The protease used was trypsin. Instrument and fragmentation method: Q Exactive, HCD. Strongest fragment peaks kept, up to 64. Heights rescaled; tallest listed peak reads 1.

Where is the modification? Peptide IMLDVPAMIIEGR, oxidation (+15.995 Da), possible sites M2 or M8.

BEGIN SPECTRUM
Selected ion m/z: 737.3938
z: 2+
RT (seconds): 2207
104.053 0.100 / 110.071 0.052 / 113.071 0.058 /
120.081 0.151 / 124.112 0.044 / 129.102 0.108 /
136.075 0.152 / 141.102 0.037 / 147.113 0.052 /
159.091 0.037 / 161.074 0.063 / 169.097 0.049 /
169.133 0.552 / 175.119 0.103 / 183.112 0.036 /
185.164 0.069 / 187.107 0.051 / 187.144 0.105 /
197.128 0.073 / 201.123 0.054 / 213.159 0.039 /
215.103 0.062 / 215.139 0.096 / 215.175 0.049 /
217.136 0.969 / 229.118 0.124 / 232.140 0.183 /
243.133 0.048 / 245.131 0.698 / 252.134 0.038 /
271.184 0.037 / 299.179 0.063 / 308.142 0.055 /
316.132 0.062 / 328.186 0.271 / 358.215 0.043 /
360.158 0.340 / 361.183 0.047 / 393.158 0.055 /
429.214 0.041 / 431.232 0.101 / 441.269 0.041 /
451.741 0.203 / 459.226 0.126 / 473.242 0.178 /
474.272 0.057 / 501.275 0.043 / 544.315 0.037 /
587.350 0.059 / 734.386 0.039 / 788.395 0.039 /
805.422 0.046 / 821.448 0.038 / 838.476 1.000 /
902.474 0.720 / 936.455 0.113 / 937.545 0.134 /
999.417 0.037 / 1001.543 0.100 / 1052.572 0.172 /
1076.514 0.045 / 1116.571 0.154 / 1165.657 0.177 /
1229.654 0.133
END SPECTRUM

b2 at 245.131, y8^2+ at 451.741 and y8 at 902.474 will fit M8 but will not fit M2. The peptide is IMLDVPAM(ox)IIEGR, with the modification on M8.

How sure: firm, 99%
Ions assigned: 104.053 -> Imm-M, 141.102 -> int. PA-CO, 169.097 -> int. PA, 169.133 -> int. VP-CO, 175.119 -> y1, 187.107 -> int. DV-CO, 197.128 -> int. VP, 201.123 -> int. LD-CO, 215.103 -> int. DV, 215.139 -> int. IE-CO, 217.136 -> a2, 229.118 -> int. LD, 232.140 -> y2, 243.133 -> int. IE, 245.131 -> b2, 316.132 -> int. PAM(ox), 328.186 -> int. LDV, 358.215 -> b3, 360.158 -> int. MLD, 361.183 -> y3, 429.214 -> int. PAM(ox)I, 451.741 -> y8^2+, 459.226 -> int. MLDV, 473.242 -> b4, 501.275 -> y9^2+, 587.350 -> y5, 734.386 -> y6, 788.395 -> y7-NH3, 805.422 -> y7, 838.476 -> y8-CH4SO, 902.474 -> y8, 937.545 -> y9-CH4SO, 1001.543 -> y9, 1052.572 -> y10-CH4SO, 1116.571 -> y10, 1165.657 -> y11-CH4SO, 1229.654 -> y11